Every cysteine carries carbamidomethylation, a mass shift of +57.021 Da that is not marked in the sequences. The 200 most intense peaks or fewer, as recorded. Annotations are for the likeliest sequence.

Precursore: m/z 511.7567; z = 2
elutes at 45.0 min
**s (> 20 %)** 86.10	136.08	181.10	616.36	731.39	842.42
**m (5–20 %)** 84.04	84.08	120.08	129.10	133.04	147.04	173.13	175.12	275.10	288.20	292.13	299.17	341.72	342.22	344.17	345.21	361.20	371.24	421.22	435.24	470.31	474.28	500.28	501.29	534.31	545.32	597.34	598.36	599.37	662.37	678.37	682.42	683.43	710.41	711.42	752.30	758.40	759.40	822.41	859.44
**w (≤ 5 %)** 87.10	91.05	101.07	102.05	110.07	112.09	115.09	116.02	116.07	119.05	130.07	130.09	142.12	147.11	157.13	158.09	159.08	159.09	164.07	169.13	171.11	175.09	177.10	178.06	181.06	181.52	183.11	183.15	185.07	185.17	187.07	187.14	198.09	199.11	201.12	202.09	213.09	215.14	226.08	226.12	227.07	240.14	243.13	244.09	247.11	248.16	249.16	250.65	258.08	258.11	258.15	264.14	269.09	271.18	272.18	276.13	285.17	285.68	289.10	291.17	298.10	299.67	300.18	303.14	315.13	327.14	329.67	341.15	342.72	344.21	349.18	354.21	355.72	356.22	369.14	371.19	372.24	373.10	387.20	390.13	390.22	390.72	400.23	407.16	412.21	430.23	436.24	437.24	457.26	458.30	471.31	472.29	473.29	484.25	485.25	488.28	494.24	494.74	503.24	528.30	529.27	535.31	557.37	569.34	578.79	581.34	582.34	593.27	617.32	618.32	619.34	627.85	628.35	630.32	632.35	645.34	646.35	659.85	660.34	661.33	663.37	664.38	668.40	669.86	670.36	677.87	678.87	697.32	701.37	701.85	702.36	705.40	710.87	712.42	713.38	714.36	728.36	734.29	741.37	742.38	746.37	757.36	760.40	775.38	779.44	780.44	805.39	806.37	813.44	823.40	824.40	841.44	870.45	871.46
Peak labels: 84.04 is immonium Q-NH3 | 86.10 is immonium L/I | 87.10 is immonium L/I 13C | 101.07 is immonium Q | 112.09 is immonium R-NH3 | 136.08 is immonium Y | 158.09 is y1-NH3 | 159.08 is internal DA-CO | 159.09 is immonium W | 175.12 is y1 | 187.07 is internal DA | 244.09 is internal QD | 258.11 is internal DAA | 264.14 is a2 | 275.10 is b2-NH3 | 292.13 is b2 | 315.13 is internal QDA | 344.17 is y2-NH3 | 361.20 is y2 | 371.19 is internal DAAL | 390.13 is b3-NH3 | 407.16 is b3 | 421.22 is y7-H2O(2+) | 430.23 is y7(2+) | 457.26 is y3-NH3 | 474.28 is y3 | 503.24 is precursor-NH3(2+) | 528.30 is y4-NH3 | 545.32 is y4 | 616.36 is y5 | 713.38 is y6-H2O | 714.36 is y6-NH3 | 731.39 is y6 | 841.44 is y7-H2O | 842.42 is y7-NH3 | 859.44 is y7
Best match: YQDAALWR - 0.99
Mass error: +0.7 ppm
Bond coverage: 7 of 7
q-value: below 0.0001
Source protein: Bifunctional nuclease 1 (KIW84_050521, A0A9D5ACI1)
Taxon: Pisum sativum
Measured neutral mass: 1021.499 Da
Order not shown by the fragments: none

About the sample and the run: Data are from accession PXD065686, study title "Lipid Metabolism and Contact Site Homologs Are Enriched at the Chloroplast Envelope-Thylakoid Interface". Organism of origin: Lathyrus oleraceus. Experimental condition: material: chloroplast membrane fraction; extract: sucrose gradient membrane fraction, in-gel tryptic digest. Digest: trypsin. The peptides were measured on Orbitrap Eclipse.